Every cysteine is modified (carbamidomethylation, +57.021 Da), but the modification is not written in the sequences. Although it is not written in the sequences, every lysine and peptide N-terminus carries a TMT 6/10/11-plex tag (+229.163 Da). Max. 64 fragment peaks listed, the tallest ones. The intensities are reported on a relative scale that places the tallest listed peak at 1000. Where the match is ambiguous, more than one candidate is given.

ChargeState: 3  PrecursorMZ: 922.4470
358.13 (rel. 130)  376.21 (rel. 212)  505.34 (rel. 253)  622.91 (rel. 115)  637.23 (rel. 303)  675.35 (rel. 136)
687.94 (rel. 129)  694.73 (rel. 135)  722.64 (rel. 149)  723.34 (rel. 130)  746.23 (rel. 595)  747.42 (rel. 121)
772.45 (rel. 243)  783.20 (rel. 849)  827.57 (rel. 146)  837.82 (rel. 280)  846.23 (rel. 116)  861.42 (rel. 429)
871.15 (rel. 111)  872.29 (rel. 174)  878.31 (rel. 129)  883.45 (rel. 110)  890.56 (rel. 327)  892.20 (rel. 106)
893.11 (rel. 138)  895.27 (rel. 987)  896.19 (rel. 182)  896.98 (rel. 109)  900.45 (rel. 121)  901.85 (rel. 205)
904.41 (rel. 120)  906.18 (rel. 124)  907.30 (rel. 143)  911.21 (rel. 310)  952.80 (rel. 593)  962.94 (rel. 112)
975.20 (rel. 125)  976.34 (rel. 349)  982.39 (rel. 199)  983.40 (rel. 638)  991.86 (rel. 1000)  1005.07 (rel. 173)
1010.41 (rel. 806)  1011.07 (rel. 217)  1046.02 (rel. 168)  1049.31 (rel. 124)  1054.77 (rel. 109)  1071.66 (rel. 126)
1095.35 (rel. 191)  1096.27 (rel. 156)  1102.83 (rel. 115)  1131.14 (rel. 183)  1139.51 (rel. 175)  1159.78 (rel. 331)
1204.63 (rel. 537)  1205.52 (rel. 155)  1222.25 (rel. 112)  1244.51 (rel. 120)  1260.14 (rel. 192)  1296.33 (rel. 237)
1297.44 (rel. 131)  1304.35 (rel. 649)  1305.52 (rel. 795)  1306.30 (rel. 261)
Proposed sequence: QFYDQALQQAVMDDDANNAK, carrying a sodium ion in place of a proton (+21.982 Da) at an undetermined site
ID confidence: fairly confident
Observed mass: 2764.319 Da
Fragment ions:
358.13 (rel. 130)(b1)  376.21 (rel. 212)(y1)  505.34 (rel. 253)(b2)  622.91 (rel. 115)(y9 2+)  637.23 (rel. 303)(unassigned)  675.35 (rel. 136)(y4)
687.94 (rel. 129)(unassigned)  694.73 (rel. 135)(unassigned)  722.64 (rel. 149)(unassigned)  723.34 (rel. 130)(unassigned)  746.23 (rel. 595)(y5)  747.42 (rel. 121)(y5 iso1)
772.45 (rel. 243)(unassigned)  783.20 (rel. 849)(b4)  827.57 (rel. 146)(unassigned)  837.82 (rel. 280)(unassigned)  846.23 (rel. 116)(unassigned)  861.42 (rel. 429)(y6)
871.15 (rel. 111)(unassigned)  872.29 (rel. 174)(unassigned)  878.31 (rel. 129)(unassigned)  883.45 (rel. 110)(unassigned)  890.56 (rel. 327)(unassigned)  892.20 (rel. 106)(y14 2+)
893.11 (rel. 138)(unassigned)  895.27 (rel. 987)(b13 2+)  896.19 (rel. 182)(unassigned)  896.98 (rel. 109)(unassigned)  900.45 (rel. 121)(unassigned)  901.85 (rel. 205)(unassigned)
904.41 (rel. 120)(unassigned)  906.18 (rel. 124)(unassigned)  907.30 (rel. 143)(unassigned)  911.21 (rel. 310)(b5)  952.80 (rel. 593)(b14 2+)  962.94 (rel. 112)(unassigned)
975.20 (rel. 125)(unassigned)  976.34 (rel. 349)(y7)  982.39 (rel. 199)(b6)  983.40 (rel. 638)(unassigned)  991.86 (rel. 1000)(y16 2+)  1005.07 (rel. 173)(unassigned)
1010.41 (rel. 806)(b15 2+)  1011.07 (rel. 217)(unassigned)  1046.02 (rel. 168)(b16 2+)  1049.31 (rel. 124)(y17 2+)  1054.77 (rel. 109)(unassigned)  1071.66 (rel. 126)(unassigned)
1095.35 (rel. 191)(b7 or y8-H2O)  1096.27 (rel. 156)(unassigned)  1102.83 (rel. 115)(b17 2+)  1131.14 (rel. 183)(y18 2+)  1139.51 (rel. 175)(unassigned)  1159.78 (rel. 331)(b18 2+)
1204.63 (rel. 537)(y19 2+)  1205.52 (rel. 155)(unassigned)  1222.25 (rel. 112)(unassigned)  1244.51 (rel. 120)(y9)  1260.14 (rel. 192)(unassigned)  1296.33 (rel. 237)(unassigned)
1297.44 (rel. 131)(unassigned)  1304.35 (rel. 649)(unassigned)  1305.52 (rel. 795)(unassigned)  1306.30 (rel. 261)(unassigned)

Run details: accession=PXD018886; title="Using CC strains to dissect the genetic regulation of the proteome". The biological material was derived from Mus musculus. Liver proteomes from male and female mice of 58 Collaborative Cross inbred strains were profiled to study genetic and sex regulation of protein abundance and map protein QTLs. Samples were multiplexed in twelve TMT11plex sets with a pooled reference channel, each fractionated before LC-MS/MS. Sample conditions: material: liver; strain: Collaborative Cross inbred strains (mixed); mixed: 10 Collaborative Cross mice of both sexes plus pooled reference channel. The digesting enzyme was trypsin. Instrument used: Orbitrap Fusion Lumos. Fragmentation used: CID. Low-resolution MS/MS; allow 0.5 m/z on fragment masses.